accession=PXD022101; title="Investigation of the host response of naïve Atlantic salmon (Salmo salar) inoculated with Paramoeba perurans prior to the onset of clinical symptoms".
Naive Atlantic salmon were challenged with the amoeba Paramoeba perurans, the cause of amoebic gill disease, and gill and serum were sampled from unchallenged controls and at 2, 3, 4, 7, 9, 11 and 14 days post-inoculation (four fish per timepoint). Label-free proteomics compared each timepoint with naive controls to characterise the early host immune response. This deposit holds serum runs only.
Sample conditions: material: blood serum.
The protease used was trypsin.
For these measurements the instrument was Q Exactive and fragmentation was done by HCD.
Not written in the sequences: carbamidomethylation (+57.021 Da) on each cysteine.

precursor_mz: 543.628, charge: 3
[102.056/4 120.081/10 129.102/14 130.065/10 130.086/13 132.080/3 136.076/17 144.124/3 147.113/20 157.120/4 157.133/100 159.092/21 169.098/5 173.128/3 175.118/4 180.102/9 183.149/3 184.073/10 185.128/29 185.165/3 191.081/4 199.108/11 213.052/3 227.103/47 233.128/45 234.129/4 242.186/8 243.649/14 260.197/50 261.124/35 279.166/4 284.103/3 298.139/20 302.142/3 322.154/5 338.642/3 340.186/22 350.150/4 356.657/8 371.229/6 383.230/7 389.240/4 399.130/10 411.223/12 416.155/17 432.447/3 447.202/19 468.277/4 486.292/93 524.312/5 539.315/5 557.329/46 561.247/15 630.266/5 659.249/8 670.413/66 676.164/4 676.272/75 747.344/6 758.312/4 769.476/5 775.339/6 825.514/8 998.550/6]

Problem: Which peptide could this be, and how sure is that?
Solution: ALPYWNDVIAPEIK, 99%

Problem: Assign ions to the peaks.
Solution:
y1	147.113
y2	260.197
y3	389.240
y4	486.292
y4 2+	243.649
y5	557.329
y5 2+	279.166
y6	670.413
y7	769.476
y9	998.550
b2	185.128
y1-H2O	129.102
y1-NH3	130.086
y2-H2O	242.186
y3-H2O	371.229
y4-H2O	468.277
y5-H2O	539.315
a2	157.133
internal AP	169.098
internal PE-CO	199.108
internal PE	227.103
internal PY-CO	233.128
internal PY	261.124
internal APE	298.139
internal YW-CO	322.154
internal PEI	340.186
internal YW	350.150
internal IAPE	411.223
internal WND	416.155
internal PYW	447.202
internal PYWN	561.247
internal PYWND	676.272
internal PYWNDV	775.339
imm(E)	102.056
imm(Y)	136.076
imm(W)	159.092
internal PY-CO iso1	234.129

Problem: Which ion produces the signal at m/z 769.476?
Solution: What appears at m/z 769.476 is y7, namely the last 7 residues (VIAPEIK), charge 1+.

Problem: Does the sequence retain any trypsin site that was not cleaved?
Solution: None were missed.